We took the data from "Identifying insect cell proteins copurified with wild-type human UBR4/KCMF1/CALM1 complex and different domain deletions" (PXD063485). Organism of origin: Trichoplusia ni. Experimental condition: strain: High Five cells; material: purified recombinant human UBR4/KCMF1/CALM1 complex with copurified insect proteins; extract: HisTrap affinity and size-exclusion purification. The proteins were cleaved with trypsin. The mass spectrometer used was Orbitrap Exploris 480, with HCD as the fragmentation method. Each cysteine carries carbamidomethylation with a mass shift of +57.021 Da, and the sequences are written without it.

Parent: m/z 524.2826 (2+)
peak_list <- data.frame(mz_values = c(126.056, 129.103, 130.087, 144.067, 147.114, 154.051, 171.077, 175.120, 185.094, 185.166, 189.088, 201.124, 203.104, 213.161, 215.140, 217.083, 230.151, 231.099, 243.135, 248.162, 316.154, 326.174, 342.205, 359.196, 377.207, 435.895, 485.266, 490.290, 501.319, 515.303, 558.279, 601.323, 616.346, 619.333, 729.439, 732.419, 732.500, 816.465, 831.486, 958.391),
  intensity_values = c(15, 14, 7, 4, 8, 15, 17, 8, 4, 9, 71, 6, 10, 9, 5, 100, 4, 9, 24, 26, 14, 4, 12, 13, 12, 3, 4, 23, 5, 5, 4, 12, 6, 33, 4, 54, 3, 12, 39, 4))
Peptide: SEVLELETK - 99%
Formula: C45H78N10O18
Calculated mass: 1046.5496 Da
Bonds covered: 7 of 8
Species: Trichoplusia ni
Fragment annotation: 217.083 [b2], 189.088 [a2], 732.419 [y6], 831.486 [y7], 619.333 [y5], 248.162 [y2], 243.135 [internal LE], 490.290 [y4], 129.103 [y1-H2O], 316.154 [b3], 359.196 [y3-H2O], 342.205 [internal EVL], 377.207 [y3], 601.323 [y5-H2O], 203.104 [internal ET-CO], 213.161 [internal VL], 231.099 [internal ET], 185.166 [internal VL-CO], 147.114 [y1], 130.087 [y1-NH3], 215.140 [internal LE-CO], 230.151 [y2-H2O], 485.266 [internal LELE], 558.279 [b5]